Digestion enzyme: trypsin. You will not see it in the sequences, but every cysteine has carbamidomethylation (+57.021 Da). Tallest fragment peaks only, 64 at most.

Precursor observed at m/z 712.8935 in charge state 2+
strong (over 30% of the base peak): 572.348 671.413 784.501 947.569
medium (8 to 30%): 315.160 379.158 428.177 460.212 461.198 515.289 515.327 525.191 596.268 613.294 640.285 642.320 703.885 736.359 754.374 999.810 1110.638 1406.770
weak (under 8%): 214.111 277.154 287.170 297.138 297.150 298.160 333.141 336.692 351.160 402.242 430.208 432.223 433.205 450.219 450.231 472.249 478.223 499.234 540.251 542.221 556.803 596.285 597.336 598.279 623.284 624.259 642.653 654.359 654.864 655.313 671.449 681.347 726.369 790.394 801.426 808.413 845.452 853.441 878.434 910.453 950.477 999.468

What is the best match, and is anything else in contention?
- VNTYYIVGLQVR (99%)

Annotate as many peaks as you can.
internal-YI at 277.154; a3 at 287.170; b3-H2O at 297.150; b3 at 315.160; internal-NTY at 379.158; y3 at 402.242; internal-TYY at 428.177; a4 at 450.231; b4-H2O at 460.212; b4-NH3 at 461.198; b4 at 478.223; y4 at 515.327; internal-NTYY at 542.221; y5 at 572.348; y10-H2O++ at 597.336; b5-H2O at 623.284; b5-NH3 at 624.259; y11-H2O++ at 654.359; y11-NH3++ at 654.864; y6 at 671.413; precursor-H2O++ at 703.885; b6-H2O at 736.359; b6 at 754.374; y7 at 784.501; b7 at 853.441; b8 at 910.453; y8 at 947.569; y9 at 1110.638

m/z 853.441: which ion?
m/z 853.441, ion b7, the first 7 residues (VNTYYIV), charge 1+.

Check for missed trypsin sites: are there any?
No site was missed.

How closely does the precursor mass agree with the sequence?
Taking 712.8985 as the calculated m/z, the error equals -6.9 ppm.

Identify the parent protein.
Zymogen granule membrane protein 16 (ZG16, O60844, Homo sapiens), residues 56 to 67.